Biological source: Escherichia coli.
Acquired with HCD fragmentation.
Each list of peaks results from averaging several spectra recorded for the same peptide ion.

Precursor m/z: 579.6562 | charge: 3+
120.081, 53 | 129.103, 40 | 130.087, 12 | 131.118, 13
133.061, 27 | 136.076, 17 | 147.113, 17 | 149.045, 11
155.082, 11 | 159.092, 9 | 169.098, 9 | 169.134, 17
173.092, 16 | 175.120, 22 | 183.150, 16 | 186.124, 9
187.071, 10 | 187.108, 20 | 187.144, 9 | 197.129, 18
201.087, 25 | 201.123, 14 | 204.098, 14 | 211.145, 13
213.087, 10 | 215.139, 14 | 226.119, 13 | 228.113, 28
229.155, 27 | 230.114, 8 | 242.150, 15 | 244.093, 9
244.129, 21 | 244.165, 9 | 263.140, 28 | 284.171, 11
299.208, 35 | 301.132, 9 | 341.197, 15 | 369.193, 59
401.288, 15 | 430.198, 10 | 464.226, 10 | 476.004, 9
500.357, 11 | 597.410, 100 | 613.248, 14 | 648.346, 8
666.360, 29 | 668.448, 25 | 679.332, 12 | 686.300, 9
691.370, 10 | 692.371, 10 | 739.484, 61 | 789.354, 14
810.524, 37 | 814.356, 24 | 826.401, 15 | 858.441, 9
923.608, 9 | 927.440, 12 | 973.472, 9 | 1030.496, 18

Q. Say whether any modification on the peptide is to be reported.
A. Negative.

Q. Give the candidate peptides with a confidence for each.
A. AEINEEQLAAAPVIIR (confidence 99%)

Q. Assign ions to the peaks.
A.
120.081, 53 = unknown | 129.103, 40 = unknown | 130.087, 12 = unknown | 131.118, 13 = unknown
133.061, 27 = unknown | 136.076, 17 = unknown | 147.113, 17 = unknown | 149.045, 11 = unknown
155.082, 11 = unknown | 159.092, 9 = unknown | 169.098, 9 = unknown | 169.134, 17 = unknown
173.092, 16 = a2 | 175.120, 22 = y1 | 183.150, 16 = unknown | 186.124, 9 = unknown
187.071, 10 = unknown | 187.108, 20 = unknown | 187.144, 9 = unknown | 197.129, 18 = unknown
201.087, 25 = b2 | 201.123, 14 = unknown | 204.098, 14 = unknown | 211.145, 13 = unknown
213.087, 10 = unknown | 215.139, 14 = unknown | 226.119, 13 = unknown | 228.113, 28 = unknown
229.155, 27 = unknown | 230.114, 8 = unknown | 242.150, 15 = unknown | 244.093, 9 = unknown
244.129, 21 = unknown | 244.165, 9 = unknown | 263.140, 28 = unknown | 284.171, 11 = unknown
299.208, 35 = y5²⁺ | 301.132, 9 = unknown | 341.197, 15 = unknown | 369.193, 59 = unknown
401.288, 15 = y3 | 430.198, 10 = unknown | 464.226, 10 = unknown | 476.004, 9 = unknown
500.357, 11 = y4 | 597.410, 100 = y5 | 613.248, 14 = unknown | 648.346, 8 = unknown
666.360, 29 = unknown | 668.448, 25 = y6 | 679.332, 12 = unknown | 686.300, 9 = b6
691.370, 10 = unknown | 692.371, 10 = unknown | 739.484, 61 = y7 | 789.354, 14 = unknown
810.524, 37 = y8 | 814.356, 24 = b7 | 826.401, 15 = unknown | 858.441, 9 = unknown
923.608, 9 = y9 | 927.440, 12 = b8 | 973.472, 9 = unknown | 1030.496, 18 = unknown

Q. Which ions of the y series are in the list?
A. y1, y3, y4, y5, y6, y7, y8 and y9.